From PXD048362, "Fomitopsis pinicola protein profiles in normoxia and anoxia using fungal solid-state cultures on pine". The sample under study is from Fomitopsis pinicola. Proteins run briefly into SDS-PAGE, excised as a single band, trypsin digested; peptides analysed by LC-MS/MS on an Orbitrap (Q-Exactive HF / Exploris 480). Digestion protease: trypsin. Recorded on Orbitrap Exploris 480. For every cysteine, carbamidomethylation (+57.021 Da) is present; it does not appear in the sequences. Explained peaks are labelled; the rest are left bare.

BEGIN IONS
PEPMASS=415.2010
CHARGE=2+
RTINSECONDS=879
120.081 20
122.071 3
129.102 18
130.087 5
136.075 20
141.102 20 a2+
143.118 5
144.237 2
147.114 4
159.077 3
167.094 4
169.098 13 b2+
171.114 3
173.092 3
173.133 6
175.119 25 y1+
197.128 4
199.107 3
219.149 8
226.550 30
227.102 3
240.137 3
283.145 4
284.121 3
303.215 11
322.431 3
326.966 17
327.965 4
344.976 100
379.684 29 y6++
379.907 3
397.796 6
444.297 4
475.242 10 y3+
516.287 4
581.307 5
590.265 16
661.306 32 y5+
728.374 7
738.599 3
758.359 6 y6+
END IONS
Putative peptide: APEGNWR (0.90)
Modifications: none; Precursor error: -0.5 ppm; Bonds covered: 4 of 6; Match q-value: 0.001; Stretches of unproven order: E3-G4, N5-W6